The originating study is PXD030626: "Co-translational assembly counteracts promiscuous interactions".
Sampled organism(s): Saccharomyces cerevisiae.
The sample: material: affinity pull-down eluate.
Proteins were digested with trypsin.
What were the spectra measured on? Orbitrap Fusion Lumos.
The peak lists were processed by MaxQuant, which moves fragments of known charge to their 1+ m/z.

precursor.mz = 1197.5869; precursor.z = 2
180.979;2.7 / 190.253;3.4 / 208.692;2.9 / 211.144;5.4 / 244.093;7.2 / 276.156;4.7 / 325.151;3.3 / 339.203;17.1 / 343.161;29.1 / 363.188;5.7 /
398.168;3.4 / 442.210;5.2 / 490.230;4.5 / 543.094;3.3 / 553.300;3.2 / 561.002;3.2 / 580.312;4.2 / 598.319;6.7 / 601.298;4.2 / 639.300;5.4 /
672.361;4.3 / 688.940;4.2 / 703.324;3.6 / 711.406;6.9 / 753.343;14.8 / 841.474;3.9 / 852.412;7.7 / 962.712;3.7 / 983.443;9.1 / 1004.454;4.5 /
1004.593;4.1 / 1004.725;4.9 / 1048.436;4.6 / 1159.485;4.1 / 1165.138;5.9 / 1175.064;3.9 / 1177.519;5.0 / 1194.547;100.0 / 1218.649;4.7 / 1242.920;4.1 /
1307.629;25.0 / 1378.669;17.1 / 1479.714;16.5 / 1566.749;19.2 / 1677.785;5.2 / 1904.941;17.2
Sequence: VDQFPLQSTALPNMVNFESEK
Match confidence: very strong, 99%
Mods: none; Theoretical neutral mass: 2393.1573 Da; Precursor error: +0.8 ppm; Share of listed intensity explained: 78%; Bonds covered: 13 of 20; From protein: Tyrosine-protein phosphatase YVH1 (YVH1, Q02256); Taxon: Saccharomyces cerevisiae; Precursor neutral mass: 2393.159 Da
Interpreted peaks:
180.979;2.7 [?] / 190.253;3.4 [?] / 208.692;2.9 [?] / 211.144;5.4 [int. PL] / 244.093;7.2 [int. DQ] / 276.156;4.7 [y2] / 325.151;3.3 [b3-H2O] / 339.203;17.1 [int. PLQ] / 343.161;29.1 [b3] / 363.188;5.7 [y3] /
398.168;3.4 [?] / 442.210;5.2 [int. PNMV] / 490.230;4.5 [b4] / 543.094;3.3 [?] / 553.300;3.2 [?] / 561.002;3.2 [?] / 580.312;4.2 [?] / 598.319;6.7 [int. PLQSTA] / 601.298;4.2 [?] / 639.300;5.4 [y5] /
672.361;4.3 [?] / 688.940;4.2 [?] / 703.324;3.6 [int. PNMVNF] / 711.406;6.9 [?] / 753.343;14.8 [y6] / 841.474;3.9 [?] / 852.412;7.7 [y7] / 962.712;3.7 [?] / 983.443;9.1 [y8] / 1004.454;4.5 [?] /
1004.593;4.1 [?] / 1004.725;4.9 [?] / 1048.436;4.6 [?] / 1159.485;4.1 [?] / 1165.138;5.9 [?] / 1175.064;3.9 [?] / 1177.519;5.0 [y10-NH3] / 1194.547;100.0 [y10] / 1218.649;4.7 [?] / 1242.920;4.1 [?] /
1307.629;25.0 [y11] / 1378.669;17.1 [y12] / 1479.714;16.5 [y13] / 1566.749;19.2 [y14] / 1677.785;5.2 [y15-NH3] / 1904.941;17.2 [y17]